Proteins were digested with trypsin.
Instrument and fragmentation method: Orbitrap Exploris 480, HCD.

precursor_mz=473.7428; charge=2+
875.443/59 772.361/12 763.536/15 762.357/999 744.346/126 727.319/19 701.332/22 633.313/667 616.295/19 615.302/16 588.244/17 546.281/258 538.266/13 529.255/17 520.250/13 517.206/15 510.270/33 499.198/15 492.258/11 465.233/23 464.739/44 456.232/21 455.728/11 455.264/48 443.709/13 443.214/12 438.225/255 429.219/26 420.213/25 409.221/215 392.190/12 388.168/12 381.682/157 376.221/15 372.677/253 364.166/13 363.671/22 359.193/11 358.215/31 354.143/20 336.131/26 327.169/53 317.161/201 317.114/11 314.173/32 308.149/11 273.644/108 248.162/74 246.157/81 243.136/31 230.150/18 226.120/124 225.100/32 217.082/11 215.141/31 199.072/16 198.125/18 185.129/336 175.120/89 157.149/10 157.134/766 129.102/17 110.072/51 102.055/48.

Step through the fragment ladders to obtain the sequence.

The 2+ precursor at m/z 473.7428 corresponds to a neutral mass of 945.471 Da.

Starting from water plus a proton (19.018), the y series reads from the C-terminus:
y1 175.120: +156.102 = R
y2 246.157: +71.037 = A
y3 409.221: +163.064 = Y
y4 546.281: +137.060 = H
y5 633.313: +87.032 = S
y6 762.357: +129.044 = E
y7 875.443: +113.086 = L/I
Delta mass, final y ion to intact peptide (MH+): 71.04 = A

b series (read from the N-terminus; start 1.007, a proton):
b2 185.129: +184.122 = a gap that fits A + L/I (order open)
b3 314.173: +129.044 = E
b5 538.266: +224.093 = a gap that fits H + S (order open)
b6 701.332: +163.066 = Y
b7 772.361: +71.029 = A
End of the b ladder to MH+ - H2O: 156.11 = R

The match is the peptide ALESHYAR. Its calculated mass is 945.467 Da. Note that the steps do not separate L from I.

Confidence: confident, 99%
Ion assignments: 175.120 [y1]; 246.157 [y2]; 409.221 [y3]; 546.281 [y4]; 273.644 [y4^2]; 633.313 [y5]; 317.161 [y5^2]; 762.357 [y6]; 381.682 [y6^2]; 875.443 [y7]; 438.225 [y7^2]; 185.129 [b2]; 314.173 [b3]; 538.266 [b5]; 701.332 [b6]; 772.361 [b7]; 392.190 [y3-17]; 529.255 [y4-17]; 615.302 [y5-18]; 744.346 [y6-18]; 372.677 [y6-18^2]; 429.219 [y7-18^2]; 520.250 [b5-18]; 157.134 [a2]; 510.270 [a5]; 464.739 [prec-18^2]; 465.233 [prec-17^2]; 199.072 [internal ES-18]; 215.141 [internal LE-28]; 217.082 [internal ES]; 225.100 [internal SH]; 243.136 [internal LE]; 336.131 [internal ESH-18]; 354.143 [internal ESH]; 517.206 [internal ESHY]; 102.055 [imm. E]; 110.072 [imm. H]